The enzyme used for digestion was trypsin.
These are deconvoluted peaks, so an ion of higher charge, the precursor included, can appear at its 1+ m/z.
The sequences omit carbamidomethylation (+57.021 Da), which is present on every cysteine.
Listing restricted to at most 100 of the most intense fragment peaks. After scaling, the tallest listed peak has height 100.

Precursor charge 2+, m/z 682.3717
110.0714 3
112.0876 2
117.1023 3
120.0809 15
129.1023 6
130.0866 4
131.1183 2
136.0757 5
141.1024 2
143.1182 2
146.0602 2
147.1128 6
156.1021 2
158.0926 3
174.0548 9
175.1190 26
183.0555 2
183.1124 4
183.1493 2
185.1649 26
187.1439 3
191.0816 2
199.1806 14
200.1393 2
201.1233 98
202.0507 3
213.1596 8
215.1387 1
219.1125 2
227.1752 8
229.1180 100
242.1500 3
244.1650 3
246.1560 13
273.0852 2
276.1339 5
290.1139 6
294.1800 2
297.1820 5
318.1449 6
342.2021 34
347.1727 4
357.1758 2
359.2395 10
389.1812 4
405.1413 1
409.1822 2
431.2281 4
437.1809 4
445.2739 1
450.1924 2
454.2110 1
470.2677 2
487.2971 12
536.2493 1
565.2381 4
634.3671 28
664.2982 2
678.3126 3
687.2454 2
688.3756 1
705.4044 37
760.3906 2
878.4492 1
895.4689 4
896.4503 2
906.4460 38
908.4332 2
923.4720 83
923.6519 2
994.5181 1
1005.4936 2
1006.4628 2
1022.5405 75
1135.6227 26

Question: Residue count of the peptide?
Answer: 11 residues.

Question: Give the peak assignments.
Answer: 175.1190 y1 +R, 246.1560 y2 +A, 359.2395 y3 +I, 487.2971 y4 +Q, 634.3671 y5 +F, 705.4044 y6 +A, 923.4720 y7 +W[Dioxidation], 1022.5405 y8 +V, 1135.6227 y9 +L, 229.1180 b2 +DL, 342.2021 b3 +L, 1005.4936 b8, 158.0926 y1-NH3, 470.2677 y4-NH3, 688.3756 y6-NH3, 906.4460 y7-NH3, 201.1233 a2, 185.1649 int(LV-CO), 199.1806 int(LL-CO), 213.1596 int(LV), 219.1125 int(AF), 227.1752 int(LL), 242.1500 int(QI), 276.1339 int(FQ), 290.1139 int(W[Dioxidation]A), 318.1449 int(VW[Dioxidation]), 347.1727 int(AFQ), 389.1812 int(VW[Dioxidation]A), 431.2281 int(LVW[Dioxidation]), 437.1809 int(W[Dioxidation]AF), 536.2493 int(VW[Dioxidation]AF), 565.2381 int(W[Dioxidation]AFQ), 112.0876 immonium R-NH3, 120.0809 immonium F

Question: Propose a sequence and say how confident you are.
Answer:
- DLLVW[Dioxidation]AFQIAR | probable, 90%

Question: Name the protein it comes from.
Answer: receptor protein-tyrosine kinase (LOC118263406, A0A9R0EAV7, Spodoptera frugiperda), residues 1034 to 1044 (not unique: other genes encoding it, 2).

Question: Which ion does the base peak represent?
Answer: m/z: 229.1180 | Ion: b2 | Description: the first 2 residues (DL), charge 1+

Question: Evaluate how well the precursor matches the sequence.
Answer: Calculated m/z: 682.3721; error: -0.5 ppm.